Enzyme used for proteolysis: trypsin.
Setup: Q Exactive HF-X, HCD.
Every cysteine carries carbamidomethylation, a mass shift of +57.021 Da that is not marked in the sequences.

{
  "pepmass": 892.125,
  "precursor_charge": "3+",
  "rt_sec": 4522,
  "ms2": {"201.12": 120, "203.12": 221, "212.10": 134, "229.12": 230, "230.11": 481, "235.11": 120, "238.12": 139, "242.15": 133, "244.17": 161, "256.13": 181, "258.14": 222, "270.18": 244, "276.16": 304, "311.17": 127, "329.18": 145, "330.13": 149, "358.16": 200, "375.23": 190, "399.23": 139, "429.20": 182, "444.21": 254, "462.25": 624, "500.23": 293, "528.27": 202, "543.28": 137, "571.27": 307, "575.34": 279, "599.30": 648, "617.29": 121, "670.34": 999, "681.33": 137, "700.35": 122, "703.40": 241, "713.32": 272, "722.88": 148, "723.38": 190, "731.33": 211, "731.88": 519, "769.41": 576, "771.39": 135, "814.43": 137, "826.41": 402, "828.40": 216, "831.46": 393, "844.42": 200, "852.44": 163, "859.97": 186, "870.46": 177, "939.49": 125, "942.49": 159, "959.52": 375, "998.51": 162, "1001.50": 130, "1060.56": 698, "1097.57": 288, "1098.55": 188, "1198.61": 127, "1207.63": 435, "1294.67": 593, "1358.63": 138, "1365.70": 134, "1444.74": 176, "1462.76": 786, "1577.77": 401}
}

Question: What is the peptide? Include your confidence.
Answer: AVVEEAAVTQVDPASFTQQQLSVEK (confident, 99%)

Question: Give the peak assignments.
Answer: y2 (276.16) | y3 (375.23) | y4 (462.25) | y5 (575.34) | y6 (703.40) | y7 (831.46) | y8 (959.52) | y9 (1060.56) | y10 (1207.63) | y11 (1294.67) | y12 (1365.70) | y13 (1462.76) | y13^2 (731.88) | y14 (1577.77) | b3 (270.18) | b4 (399.23) | b5 (528.27) | b6 (599.30) | b7 (670.34) | b8 (769.41) | b9 (870.46) | b10 (998.51) | b11 (1097.57) | y2-H2O (258.14) | y7-NH3 (814.43) | y8-NH3 (942.49) | y13-H2O (1444.74) | y13-H2O^2 (722.88) | y13-NH3^2 (723.38) | b9-H2O (852.44) | int VT (201.12) | int TQ-H2O (212.10) | int VE (229.12) | int TQ (230.11) | int SF (235.11) | int PAS-H2O (238.12) | int QL (242.15) | int PAS (256.13) | int VTQ-H2O (311.17) | int VTQ (329.18) | int EEA (330.13) | int VEE (358.16) | int VEEA (429.20) | int TQVD (444.21)

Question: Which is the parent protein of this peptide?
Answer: Eukaryotic translation initiation factor 3 subunit E (EIF3e, D7G8N1), residues 113 to 137.

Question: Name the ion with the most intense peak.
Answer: The peak at m/z 670.34 is the ion b7, which here means the first 7 residues (AVVEEAA), charge 1+.